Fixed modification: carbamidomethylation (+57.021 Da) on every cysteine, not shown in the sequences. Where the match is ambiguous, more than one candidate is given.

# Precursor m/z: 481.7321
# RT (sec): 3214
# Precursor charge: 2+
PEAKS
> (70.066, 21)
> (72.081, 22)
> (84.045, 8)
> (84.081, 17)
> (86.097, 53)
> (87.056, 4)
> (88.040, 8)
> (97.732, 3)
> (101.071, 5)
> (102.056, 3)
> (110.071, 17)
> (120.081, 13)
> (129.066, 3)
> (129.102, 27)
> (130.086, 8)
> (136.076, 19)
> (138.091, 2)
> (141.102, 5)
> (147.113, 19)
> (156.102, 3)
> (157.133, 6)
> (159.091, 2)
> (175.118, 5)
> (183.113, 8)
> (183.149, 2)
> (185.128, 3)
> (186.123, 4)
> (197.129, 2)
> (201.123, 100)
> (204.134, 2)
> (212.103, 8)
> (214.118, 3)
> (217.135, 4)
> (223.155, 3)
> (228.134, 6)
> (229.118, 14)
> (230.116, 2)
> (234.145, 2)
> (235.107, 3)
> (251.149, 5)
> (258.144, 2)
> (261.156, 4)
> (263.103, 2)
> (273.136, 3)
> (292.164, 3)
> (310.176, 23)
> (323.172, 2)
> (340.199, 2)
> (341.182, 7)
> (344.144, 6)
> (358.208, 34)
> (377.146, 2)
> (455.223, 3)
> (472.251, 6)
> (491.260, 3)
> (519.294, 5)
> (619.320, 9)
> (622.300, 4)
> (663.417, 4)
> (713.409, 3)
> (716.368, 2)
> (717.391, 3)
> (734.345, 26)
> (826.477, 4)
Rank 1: DLDFNPNK 99%
Chemical formula: C42H63N11O15; Mass error: -0.9 ppm; Explained intensity: 65%; Bond coverage: 6 of 7; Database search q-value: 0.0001; Protein: EARP and GARP complex-interacting protein 1 (Eipr1, Q8K0G5); Species: Mus musculus; Order taken from the database: D1-L2
Assigned peaks: 201.123 (a2) | 86.097 (imm L/I) | 358.208 (y3) | 129.102 (y1-H2O) | 734.345 (y6) | 70.066 (imm P) | 147.113 (y1) | 84.081 (imm K-NH3) | 229.118 (b2) | 120.081 (imm F) | 619.320 (y5) | 88.040 (a1) | 212.103 (int. NP) | 130.086 (y1-NH3) | 341.182 (y3-NH3) | 472.251 (y4) | 344.144 (b3) | 261.156 (y2) | 87.056 (imm N) | 235.107 (int. DF-CO) | 455.223 (y4-NH3) | 340.199 (y3-H2O) | 377.146 (int. DFN) | 263.103 (int. DF)

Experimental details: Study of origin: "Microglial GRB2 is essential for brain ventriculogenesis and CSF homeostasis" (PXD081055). Species of origin: Mus musculus. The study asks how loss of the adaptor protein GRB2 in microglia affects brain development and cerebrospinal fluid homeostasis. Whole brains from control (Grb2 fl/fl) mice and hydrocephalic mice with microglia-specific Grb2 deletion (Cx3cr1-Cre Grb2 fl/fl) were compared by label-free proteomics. Sample conditions: material: whole brain; genotype: wild type (Grb2 fl/fl control). The sample was digested using trypsin. Instrument: Q Exactive Plus; fragmentation: HCD.